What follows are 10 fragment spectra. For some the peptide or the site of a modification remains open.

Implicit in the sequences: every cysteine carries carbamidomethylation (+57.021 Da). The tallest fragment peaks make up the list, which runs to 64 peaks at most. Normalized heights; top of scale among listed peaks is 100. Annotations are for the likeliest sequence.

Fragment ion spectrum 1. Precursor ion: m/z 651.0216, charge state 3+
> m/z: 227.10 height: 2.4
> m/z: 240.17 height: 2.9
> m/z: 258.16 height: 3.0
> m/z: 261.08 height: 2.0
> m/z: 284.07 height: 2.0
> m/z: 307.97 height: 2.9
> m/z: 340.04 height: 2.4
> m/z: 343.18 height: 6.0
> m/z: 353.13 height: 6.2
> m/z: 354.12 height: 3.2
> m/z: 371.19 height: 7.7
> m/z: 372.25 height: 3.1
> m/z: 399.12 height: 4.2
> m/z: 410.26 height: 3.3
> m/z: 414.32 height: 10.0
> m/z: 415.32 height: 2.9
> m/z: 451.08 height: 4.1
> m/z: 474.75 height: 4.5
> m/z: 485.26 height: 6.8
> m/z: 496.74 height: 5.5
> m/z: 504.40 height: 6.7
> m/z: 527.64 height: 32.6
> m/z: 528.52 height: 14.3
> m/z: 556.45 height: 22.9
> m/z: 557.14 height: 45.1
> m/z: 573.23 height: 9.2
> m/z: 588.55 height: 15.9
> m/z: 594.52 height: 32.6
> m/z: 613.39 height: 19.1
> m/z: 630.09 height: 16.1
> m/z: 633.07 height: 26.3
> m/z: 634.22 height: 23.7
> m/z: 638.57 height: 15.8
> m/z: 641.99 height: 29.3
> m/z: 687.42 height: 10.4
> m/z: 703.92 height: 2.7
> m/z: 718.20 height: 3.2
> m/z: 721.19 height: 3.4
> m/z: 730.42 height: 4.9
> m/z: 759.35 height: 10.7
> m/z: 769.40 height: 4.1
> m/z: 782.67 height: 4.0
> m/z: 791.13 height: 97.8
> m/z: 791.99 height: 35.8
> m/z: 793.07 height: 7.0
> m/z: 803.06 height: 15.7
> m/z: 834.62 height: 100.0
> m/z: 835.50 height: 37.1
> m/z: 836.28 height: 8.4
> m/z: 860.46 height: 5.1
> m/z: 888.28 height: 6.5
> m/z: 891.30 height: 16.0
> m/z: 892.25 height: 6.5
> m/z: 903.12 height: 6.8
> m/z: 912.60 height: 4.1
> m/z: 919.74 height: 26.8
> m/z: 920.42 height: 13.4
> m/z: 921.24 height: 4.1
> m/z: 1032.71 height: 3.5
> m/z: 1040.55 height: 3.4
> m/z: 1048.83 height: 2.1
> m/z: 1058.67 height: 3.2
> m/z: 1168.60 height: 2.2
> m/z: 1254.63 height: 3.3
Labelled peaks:
284.07 → b3+
353.13 → b4-H2O+
371.19 → b4+
414.32 → y4+
415.32 → y4+ isotope
527.64 → y15+++
594.52 → y17+++
613.39 → y18+++
769.40 → b15++
791.13 → y15++
834.62 → y16++
891.30 → y17++
903.12 → b18++
919.74 → y18++
Proposed peptide: LGISPLMLAAM[+31.9898]NGHVPAVK - speculative; alternatively LGISPLM[+31.9898]LAAMNGHVPAVK - speculative
These differ only in where the modification sits.

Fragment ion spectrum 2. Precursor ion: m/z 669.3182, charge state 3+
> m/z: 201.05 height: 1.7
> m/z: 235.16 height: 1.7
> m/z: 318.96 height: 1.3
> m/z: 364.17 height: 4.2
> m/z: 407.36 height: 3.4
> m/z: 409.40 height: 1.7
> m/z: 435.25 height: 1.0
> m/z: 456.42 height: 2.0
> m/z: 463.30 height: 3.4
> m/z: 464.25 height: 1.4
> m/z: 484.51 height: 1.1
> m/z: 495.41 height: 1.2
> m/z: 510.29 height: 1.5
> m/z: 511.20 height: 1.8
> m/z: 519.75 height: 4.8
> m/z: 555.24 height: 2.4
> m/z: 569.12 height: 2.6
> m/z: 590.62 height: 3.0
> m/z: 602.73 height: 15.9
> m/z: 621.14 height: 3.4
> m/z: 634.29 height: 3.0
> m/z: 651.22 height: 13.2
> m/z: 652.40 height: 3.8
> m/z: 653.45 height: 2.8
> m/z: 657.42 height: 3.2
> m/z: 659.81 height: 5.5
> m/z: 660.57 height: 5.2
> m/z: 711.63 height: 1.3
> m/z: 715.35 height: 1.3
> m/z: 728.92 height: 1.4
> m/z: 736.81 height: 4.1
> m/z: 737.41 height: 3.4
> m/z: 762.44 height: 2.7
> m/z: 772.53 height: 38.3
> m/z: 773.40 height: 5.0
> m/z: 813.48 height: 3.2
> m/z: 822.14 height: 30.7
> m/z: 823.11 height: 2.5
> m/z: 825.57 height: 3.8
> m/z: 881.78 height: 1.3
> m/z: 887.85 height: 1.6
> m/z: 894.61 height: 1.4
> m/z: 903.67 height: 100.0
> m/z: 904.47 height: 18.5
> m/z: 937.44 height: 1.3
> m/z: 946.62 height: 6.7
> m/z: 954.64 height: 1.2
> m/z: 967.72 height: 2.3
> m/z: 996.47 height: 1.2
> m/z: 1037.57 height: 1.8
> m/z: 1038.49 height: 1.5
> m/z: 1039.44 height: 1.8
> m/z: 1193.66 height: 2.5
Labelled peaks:
364.17 → b3+
407.36 → y7++
463.30 → b4+
464.25 → b4+ isotope
602.73 → y15+++
736.81 → y12++
772.53 → y13++
813.48 → y7+
822.14 → y14++
903.67 → y15++
1193.66 → b10+
Proposed peptide: SLYVAEYHSE[+14.0157]PVEDEKP - speculative; alternatively SLYVAE[+14.0157]YHSEPVEDEKP - speculative
These differ only in where the modification sits.

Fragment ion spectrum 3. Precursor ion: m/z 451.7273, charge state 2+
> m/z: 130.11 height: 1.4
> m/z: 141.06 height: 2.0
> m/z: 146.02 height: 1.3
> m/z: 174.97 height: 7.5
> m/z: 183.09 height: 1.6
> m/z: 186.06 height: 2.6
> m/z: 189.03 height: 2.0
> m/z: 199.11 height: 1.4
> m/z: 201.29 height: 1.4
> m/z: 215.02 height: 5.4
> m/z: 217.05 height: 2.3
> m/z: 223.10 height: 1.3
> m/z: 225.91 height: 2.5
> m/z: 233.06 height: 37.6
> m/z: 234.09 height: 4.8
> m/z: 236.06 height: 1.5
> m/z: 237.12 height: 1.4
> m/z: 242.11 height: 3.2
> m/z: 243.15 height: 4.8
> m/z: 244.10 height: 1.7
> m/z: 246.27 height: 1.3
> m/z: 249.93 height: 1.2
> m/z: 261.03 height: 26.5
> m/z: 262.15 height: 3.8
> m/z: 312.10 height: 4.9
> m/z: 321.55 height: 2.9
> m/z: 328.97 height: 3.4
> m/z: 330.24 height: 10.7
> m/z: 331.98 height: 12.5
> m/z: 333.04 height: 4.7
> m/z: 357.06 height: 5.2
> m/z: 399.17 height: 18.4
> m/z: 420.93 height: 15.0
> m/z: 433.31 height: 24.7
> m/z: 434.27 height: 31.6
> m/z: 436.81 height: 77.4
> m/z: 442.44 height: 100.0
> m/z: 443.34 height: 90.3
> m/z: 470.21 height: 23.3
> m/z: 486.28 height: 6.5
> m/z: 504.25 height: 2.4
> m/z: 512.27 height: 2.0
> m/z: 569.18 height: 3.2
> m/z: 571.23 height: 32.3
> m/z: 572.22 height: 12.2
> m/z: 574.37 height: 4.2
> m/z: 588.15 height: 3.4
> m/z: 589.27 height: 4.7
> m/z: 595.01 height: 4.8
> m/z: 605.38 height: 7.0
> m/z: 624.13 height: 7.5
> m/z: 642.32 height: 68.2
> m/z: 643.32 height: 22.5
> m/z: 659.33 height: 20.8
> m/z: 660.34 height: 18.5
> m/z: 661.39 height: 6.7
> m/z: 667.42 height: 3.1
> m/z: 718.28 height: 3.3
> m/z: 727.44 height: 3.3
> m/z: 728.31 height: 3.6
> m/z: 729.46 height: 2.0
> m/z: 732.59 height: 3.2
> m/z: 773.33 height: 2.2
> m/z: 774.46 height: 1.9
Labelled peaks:
174.97 → y1+
233.06 → a2+
243.15 → b2-H2O+
261.03 → b2+
312.10 → y2+
331.98 → b3+
399.17 → y3+
433.31 → b4+
442.44 → parent-H2O++
470.21 → y4+
486.28 → b5-H2O+
504.25 → b5+
571.23 → y5+
572.22 → y5+ isotope
642.32 → y6+
643.32 → y6+ isotope
728.31 → b7+
729.46 → b7+ isotope
Proposed peptide: [+26.0157]-SFATASHR - good
Protein's organism: Homo sapiens

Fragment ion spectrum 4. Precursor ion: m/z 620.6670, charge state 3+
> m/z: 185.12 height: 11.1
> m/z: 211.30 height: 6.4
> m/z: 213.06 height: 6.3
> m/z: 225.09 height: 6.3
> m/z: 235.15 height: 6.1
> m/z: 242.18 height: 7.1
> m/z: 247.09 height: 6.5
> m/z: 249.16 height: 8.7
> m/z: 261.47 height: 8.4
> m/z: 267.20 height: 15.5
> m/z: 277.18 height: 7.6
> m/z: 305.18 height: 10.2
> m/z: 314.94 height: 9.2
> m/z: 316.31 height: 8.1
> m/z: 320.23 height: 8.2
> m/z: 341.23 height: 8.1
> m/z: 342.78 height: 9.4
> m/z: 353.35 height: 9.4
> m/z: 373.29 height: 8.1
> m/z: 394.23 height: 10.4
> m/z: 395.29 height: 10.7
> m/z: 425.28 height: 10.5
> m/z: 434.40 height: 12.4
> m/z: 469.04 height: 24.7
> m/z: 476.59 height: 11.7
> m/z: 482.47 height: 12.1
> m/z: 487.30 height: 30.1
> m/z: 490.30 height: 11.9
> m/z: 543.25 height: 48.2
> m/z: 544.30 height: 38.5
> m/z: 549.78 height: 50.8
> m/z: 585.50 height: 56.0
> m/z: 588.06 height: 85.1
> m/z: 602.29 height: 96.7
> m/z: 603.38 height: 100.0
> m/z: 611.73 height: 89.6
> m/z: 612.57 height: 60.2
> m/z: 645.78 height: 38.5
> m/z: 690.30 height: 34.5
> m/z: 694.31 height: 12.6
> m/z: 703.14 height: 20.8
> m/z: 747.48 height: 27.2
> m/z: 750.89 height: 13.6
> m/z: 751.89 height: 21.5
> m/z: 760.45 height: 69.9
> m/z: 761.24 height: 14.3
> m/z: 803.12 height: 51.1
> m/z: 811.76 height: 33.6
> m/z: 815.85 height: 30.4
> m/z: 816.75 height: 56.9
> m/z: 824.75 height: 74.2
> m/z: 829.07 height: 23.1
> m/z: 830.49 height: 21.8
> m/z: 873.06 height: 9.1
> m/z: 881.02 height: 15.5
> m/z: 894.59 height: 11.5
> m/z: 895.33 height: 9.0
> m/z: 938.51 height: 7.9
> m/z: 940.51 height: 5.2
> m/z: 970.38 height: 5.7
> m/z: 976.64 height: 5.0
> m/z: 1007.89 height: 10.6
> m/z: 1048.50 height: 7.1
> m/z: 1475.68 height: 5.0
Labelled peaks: -
Proposed peptide: none found

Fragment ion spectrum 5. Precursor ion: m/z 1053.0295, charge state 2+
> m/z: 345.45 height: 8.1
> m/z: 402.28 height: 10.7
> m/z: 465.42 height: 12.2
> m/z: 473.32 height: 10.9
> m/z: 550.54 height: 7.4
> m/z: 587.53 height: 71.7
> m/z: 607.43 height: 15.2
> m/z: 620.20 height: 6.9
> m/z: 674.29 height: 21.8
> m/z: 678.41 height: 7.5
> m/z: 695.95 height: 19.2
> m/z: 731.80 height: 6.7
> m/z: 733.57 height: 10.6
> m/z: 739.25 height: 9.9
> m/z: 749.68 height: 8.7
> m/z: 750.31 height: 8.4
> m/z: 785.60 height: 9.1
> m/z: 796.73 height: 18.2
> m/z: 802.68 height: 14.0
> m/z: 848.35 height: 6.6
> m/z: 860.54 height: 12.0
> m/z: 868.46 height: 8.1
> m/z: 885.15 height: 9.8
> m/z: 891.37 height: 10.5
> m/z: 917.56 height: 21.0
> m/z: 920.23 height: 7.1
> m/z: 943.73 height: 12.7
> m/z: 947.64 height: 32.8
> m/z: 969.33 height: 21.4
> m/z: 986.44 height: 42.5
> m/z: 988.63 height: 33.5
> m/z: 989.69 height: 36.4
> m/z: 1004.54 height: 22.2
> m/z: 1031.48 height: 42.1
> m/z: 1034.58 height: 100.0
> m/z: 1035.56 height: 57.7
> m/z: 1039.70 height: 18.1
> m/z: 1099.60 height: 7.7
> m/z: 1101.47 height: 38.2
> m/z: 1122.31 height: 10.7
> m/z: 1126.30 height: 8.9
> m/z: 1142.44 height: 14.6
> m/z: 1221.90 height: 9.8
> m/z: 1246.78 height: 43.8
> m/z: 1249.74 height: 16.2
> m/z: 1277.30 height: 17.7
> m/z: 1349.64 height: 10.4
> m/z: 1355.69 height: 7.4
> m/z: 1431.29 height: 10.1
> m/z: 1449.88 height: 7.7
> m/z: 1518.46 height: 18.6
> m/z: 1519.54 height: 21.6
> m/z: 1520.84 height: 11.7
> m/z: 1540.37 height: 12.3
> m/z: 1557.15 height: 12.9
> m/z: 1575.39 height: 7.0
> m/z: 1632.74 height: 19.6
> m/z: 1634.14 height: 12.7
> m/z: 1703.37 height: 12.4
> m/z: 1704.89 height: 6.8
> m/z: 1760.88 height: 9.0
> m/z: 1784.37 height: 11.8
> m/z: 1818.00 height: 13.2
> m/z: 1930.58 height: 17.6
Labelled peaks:
402.28 → y4+
473.32 → y5+
587.53 → y7+
607.43 → b6-H2O+
674.29 → y8+
678.41 → b7-H2O+
731.80 → y15-H2O++
860.54 → y18-H2O++
917.56 → y10+
988.63 → b9+
1004.54 → y11+
1099.60 → y12-H2O+
1101.47 → b10+
1246.78 → y13+
1518.46 → b14+
1632.74 → b16+
1760.88 → b18+
1818.00 → b19+
Proposed peptide: [+26.0157]-DLLVTGAYEISDQSGGAGGLR - good
Protein's organism: Homo sapiens

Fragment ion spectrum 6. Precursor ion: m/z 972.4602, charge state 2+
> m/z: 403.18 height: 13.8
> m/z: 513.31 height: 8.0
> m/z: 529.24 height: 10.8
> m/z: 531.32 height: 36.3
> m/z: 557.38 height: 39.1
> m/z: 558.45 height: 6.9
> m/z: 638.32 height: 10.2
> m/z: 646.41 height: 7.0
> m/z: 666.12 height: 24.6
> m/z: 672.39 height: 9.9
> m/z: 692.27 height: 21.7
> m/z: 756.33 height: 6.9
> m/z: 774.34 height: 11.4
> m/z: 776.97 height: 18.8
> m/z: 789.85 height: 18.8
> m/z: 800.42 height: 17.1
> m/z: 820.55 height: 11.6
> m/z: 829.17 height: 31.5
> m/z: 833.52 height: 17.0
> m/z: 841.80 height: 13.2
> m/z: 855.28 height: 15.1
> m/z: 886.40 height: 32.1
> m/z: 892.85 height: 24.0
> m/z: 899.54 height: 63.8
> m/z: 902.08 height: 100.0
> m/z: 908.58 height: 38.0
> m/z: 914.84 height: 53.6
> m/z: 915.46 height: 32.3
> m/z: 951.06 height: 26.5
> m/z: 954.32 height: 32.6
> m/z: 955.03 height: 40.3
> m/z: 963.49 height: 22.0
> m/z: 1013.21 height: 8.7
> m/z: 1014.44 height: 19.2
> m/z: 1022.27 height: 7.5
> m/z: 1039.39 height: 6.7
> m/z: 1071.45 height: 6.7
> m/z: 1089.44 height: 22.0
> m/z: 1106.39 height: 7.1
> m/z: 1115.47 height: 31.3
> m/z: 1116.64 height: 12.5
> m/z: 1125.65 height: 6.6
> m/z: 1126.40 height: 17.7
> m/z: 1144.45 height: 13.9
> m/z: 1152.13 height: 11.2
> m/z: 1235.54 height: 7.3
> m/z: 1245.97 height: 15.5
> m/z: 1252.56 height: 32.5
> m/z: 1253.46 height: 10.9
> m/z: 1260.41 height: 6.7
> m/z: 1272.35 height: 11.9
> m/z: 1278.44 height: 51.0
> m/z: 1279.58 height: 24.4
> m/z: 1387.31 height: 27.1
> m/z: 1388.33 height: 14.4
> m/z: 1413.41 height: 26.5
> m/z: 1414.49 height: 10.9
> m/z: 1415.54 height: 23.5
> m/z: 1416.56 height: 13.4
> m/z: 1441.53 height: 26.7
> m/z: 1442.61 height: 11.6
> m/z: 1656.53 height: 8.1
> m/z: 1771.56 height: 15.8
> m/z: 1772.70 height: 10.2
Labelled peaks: -
Proposed peptide: none found

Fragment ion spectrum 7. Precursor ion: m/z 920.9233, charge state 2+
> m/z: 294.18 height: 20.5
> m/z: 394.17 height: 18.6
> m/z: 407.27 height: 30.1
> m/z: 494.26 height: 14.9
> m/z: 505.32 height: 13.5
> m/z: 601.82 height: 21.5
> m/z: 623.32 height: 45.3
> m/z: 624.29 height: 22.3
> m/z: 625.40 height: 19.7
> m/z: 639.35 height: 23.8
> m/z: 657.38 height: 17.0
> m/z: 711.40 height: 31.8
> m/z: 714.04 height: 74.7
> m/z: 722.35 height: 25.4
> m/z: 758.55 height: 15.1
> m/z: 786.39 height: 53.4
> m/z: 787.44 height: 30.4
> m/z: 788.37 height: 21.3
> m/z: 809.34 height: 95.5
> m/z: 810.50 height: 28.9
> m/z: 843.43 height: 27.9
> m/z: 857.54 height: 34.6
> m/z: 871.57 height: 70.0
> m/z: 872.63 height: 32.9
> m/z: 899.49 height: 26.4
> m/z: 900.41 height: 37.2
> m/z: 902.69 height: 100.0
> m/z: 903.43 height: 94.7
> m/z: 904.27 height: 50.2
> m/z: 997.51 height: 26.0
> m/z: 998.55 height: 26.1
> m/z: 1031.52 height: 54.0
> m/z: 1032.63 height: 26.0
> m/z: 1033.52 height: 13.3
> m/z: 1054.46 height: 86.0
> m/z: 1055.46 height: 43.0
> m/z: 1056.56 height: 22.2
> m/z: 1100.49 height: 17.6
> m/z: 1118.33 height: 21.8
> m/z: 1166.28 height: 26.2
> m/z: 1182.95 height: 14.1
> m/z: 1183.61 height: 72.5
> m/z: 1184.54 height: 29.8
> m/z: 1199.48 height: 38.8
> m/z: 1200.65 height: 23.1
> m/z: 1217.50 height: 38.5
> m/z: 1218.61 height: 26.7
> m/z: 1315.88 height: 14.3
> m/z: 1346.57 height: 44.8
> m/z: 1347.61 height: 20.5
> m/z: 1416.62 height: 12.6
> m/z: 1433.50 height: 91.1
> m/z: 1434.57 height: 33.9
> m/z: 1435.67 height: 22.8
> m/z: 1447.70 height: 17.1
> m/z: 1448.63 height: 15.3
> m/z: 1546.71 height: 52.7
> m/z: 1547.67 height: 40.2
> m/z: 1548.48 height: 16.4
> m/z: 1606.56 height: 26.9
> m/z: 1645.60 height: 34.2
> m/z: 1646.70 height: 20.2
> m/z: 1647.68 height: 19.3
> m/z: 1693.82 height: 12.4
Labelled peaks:
294.18 → b3+
394.17 → y3+
407.27 → b4+
494.26 → b5+
623.32 → y5+
624.29 → y5+ isotope
639.35 → b6-H2O+
657.38 → b6+
722.35 → y6+
786.39 → b7+
787.44 → b7+ isotope
809.34 → y7+
810.50 → y7+ isotope
843.43 → b8+
900.41 → b9+
997.51 → y9+
1031.52 → b10+
1032.63 → b10+ isotope
1054.46 → y10+
1055.46 → y10+ isotope
1100.49 → b11-H2O+
1183.61 → y11+
1184.54 → y11+ isotope
1217.50 → b12+
1218.61 → b12+ isotope
1346.57 → y12+
1347.61 → y12+ isotope
1416.62 → y13-NH3+
1433.50 → y13+
1434.57 → y13+ isotope
1546.71 → y14+
1547.67 → y14+ isotope
1606.56 → b15+
1645.60 → y15+
1646.70 → y15+ isotope
1693.82 → b16+
Proposed peptide: GHVLSYEGGMSVTQCSK as its M+1 isotope - firm
Protein's organism: Homo sapiens

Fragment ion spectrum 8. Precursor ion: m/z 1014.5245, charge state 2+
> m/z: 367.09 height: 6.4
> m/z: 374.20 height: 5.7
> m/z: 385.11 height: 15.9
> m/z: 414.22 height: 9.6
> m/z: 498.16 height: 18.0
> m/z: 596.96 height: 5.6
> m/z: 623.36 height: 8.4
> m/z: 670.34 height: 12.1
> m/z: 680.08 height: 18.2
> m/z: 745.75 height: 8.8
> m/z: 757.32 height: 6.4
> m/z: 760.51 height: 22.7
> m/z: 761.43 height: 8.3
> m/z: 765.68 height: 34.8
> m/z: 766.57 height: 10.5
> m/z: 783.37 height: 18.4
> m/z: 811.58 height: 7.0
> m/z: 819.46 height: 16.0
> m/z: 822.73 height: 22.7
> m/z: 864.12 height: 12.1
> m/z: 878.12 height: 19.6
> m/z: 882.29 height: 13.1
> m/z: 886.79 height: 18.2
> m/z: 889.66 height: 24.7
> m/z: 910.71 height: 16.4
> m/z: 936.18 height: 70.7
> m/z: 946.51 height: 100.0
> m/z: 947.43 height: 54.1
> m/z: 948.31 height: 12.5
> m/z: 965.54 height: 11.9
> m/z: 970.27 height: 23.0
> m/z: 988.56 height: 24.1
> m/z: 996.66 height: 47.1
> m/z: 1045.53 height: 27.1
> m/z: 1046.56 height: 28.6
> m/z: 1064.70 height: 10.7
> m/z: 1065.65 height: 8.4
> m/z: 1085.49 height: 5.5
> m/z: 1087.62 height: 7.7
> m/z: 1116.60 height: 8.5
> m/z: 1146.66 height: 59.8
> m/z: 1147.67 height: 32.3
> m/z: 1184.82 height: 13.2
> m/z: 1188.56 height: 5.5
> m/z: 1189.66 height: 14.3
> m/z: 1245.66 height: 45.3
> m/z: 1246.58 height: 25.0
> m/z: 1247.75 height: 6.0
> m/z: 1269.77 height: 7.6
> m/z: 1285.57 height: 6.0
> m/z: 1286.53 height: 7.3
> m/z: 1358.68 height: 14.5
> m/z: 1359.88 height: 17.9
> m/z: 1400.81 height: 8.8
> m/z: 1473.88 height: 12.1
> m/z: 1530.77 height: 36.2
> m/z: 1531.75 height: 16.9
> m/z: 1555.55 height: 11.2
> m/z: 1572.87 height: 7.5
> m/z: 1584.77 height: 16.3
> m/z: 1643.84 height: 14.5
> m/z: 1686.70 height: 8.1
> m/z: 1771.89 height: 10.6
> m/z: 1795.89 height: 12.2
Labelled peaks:
367.09 → b3-H2O+
385.11 → b3+
498.16 → b4+
623.36 → y11++
670.34 → b6+
680.08 → y12++
760.51 → y6+
761.43 → y6+ isotope
765.68 → y14++
783.37 → b7+
822.73 → y15++
886.79 → y16++
936.18 → y17++
946.51 → y8+
947.43 → y8+ isotope
965.54 → b9-H2O+
1045.53 → y9+
1146.66 → y10+
1147.67 → y10+ isotope
1245.66 → y11+
1246.58 → y11+ isotope
1358.68 → y12+
1473.88 → y13+
1530.77 → y14+
1531.75 → y14+ isotope
1584.77 → b14+
1643.84 → y15+
1771.89 → y16+
Proposed peptide: [+42.0106]-DVQIGDIVTVGECRPLSK - good
Protein's organism: Homo sapiens

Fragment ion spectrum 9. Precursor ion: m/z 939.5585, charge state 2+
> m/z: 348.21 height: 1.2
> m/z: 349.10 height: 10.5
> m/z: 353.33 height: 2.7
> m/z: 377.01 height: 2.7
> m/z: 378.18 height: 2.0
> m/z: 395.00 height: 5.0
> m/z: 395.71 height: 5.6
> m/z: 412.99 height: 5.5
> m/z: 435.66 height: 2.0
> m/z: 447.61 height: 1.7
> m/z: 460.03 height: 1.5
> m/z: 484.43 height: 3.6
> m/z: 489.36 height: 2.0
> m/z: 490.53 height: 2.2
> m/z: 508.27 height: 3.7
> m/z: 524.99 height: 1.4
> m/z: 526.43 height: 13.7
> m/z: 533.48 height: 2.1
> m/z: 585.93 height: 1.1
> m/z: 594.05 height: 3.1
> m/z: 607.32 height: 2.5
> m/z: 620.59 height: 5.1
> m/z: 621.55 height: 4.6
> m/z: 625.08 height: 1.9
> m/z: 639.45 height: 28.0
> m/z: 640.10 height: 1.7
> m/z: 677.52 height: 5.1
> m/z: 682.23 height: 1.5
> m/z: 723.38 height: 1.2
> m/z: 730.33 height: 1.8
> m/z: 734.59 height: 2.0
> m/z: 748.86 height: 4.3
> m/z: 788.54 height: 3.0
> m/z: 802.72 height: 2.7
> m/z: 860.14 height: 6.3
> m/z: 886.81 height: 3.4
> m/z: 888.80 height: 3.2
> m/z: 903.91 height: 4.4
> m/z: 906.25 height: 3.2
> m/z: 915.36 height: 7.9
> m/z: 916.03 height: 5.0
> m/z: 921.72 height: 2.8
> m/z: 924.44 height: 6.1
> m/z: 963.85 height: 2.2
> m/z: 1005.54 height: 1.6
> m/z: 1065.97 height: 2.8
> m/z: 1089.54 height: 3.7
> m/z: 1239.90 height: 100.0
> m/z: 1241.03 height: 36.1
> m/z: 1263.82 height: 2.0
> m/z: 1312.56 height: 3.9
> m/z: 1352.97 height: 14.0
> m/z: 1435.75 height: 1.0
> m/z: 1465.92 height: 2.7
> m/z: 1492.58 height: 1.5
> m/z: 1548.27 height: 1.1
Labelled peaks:
526.43 → b4+
620.59 → y11++
639.45 → b5+
1239.90 → y11+
1241.03 → y11+ isotope
1352.97 → y12+
1465.92 → y13+
Proposed peptide: [+42.0106]-EQLIIPQVPLFNILAK - tentative

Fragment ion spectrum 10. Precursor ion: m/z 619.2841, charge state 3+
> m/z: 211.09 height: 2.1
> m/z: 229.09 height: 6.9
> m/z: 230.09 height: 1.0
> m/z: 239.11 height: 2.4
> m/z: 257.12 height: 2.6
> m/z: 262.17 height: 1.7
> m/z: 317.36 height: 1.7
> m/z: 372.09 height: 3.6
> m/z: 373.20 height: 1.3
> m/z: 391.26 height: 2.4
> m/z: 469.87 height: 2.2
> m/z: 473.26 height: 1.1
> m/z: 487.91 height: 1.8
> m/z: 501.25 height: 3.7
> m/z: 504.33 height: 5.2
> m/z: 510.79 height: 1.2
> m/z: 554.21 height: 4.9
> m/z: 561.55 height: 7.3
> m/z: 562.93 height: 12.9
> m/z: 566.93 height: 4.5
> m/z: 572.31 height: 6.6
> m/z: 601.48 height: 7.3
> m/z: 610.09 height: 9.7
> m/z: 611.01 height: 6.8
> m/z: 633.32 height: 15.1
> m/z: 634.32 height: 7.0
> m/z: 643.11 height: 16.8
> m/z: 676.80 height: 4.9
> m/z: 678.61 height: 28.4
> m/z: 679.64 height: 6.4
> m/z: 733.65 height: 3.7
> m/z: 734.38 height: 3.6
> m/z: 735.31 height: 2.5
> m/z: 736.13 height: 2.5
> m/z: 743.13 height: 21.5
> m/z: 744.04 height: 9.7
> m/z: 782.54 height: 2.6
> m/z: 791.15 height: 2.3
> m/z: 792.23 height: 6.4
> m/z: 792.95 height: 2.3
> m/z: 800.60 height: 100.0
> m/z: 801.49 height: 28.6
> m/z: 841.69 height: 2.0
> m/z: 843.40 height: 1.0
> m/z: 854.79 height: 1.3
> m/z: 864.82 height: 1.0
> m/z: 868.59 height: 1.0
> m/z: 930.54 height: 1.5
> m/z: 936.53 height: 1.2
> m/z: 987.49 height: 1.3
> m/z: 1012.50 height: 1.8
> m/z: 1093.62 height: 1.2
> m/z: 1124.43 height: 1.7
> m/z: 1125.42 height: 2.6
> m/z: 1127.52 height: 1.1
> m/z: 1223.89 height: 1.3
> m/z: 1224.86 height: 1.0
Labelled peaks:
229.09 → a2+
239.11 → b2-H2O+
257.12 → b2+
372.09 → b3+
391.26 → y3+
501.25 → b4+
504.33 → y4+
562.93 → b9++
572.31 → b5+
633.32 → y5+
634.32 → y5+ isotope
643.11 → y10++
676.80 → b11++
678.61 → y11++
743.13 → y12++
800.60 → y13++
Proposed peptide: [+42.0106]-DVDEAYM[+15.9949]NKVELESR - fair

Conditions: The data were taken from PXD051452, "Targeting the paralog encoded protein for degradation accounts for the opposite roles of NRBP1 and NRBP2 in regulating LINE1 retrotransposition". In terms of species, the sample is from Homo sapiens. The peptides come from proteins digested with trypsin. Fragment m/z values are accurate only to about 0.5.